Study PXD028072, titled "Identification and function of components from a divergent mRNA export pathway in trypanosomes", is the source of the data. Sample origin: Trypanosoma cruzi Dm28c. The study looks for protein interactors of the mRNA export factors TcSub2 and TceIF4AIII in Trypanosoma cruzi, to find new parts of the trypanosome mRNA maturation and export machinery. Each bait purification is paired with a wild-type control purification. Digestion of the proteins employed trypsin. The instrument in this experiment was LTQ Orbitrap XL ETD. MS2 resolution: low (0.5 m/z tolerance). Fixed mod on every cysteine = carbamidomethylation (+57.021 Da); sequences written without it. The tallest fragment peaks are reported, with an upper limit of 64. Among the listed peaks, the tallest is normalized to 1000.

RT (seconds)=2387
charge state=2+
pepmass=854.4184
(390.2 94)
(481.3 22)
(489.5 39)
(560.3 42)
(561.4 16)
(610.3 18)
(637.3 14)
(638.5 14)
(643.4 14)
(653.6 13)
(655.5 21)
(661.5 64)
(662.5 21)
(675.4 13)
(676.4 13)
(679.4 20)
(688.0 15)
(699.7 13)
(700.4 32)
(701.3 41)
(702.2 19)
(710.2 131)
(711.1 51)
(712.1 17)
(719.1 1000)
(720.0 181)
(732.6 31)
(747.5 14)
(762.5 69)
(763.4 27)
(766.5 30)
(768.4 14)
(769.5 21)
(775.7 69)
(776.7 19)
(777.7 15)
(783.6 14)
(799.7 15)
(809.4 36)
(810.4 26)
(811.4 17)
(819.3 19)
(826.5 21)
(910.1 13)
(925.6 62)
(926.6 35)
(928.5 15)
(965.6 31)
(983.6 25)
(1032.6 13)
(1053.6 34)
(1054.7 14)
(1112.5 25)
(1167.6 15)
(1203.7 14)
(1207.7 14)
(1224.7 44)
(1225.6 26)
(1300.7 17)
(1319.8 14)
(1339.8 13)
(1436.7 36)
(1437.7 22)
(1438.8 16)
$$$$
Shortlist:
- TGLPDGNQYTTAVGGTR: 99%
Mods: none | Calculated monoisotopic mass: 1706.8224 Da | Explained intensity: 62% | Backbone bonds with an ion: 9 of 16 | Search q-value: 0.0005 | Order taken from the database: T1-L3, P4-D5, G6-N7, G14-R17
Assignments: y4 at 390.2 | y5 at 489.5 | y6 at 560.3 | y7 at 661.5 | y8 at 762.5 | y9 at 925.6 | y10 at 1053.6 | y12 at 1224.7 | y14 at 1436.7 | y14++ at 719.1 | b7 at 655.5 | y14-H2O++ at 710.2 | y6 iso1 at 561.4 | y7 iso1 at 662.5 | y8 iso1 at 763.4 | y9 iso1 at 926.6 | y10 iso1 at 1054.7 | y12 iso1 at 1225.6 | y14 iso1 at 1437.7